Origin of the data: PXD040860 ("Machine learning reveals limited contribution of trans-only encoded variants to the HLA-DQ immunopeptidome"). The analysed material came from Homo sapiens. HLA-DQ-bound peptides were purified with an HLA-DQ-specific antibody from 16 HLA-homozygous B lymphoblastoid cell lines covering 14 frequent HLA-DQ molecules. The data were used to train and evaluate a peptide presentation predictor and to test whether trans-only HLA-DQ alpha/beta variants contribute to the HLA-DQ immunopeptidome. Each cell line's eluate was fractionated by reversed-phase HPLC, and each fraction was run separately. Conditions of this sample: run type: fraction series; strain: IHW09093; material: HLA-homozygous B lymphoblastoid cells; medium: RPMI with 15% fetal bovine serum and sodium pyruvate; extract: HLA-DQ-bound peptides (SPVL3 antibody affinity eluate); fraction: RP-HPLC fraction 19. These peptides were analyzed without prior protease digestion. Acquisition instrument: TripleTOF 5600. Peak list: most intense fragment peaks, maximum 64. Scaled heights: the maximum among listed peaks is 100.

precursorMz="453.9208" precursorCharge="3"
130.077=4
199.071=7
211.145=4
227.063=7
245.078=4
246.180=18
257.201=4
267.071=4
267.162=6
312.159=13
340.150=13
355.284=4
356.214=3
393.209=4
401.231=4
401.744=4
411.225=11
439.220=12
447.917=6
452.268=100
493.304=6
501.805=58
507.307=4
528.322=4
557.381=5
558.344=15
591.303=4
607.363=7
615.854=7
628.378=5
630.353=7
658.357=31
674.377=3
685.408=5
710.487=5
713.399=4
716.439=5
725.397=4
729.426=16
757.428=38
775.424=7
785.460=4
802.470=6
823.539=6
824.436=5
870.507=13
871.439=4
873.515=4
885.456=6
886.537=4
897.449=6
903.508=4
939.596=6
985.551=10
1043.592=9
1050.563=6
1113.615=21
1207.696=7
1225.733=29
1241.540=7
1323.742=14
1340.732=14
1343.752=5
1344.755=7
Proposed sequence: EDIVTLRTGEVK
P(correct): 0.99
Other candidates: none found
Calculated mass: 1358.7405 Da
Mass error: +0.0 ppm
Matched intensity: 42%
Backbone bonds with an ion: 7 of 11
Species: Homo sapiens
Neutral mass: 1358.741 Da
Residues the ladder does not order: L6-G9, V11-K12
Fragment assignments:
452.268,y8++
501.805,y9++
246.180,y2
558.344,y10++
340.150,b3-H2O
439.220,b4-H2O
985.551,b9
227.063,b2-H2O
615.854,y11++
607.363,y11-NH3++
493.304,y9-NH3++
447.917,parent-H2O+++
802.470,y7
401.744,y7++
245.078,b2
903.508,y8
785.460,y7-NH3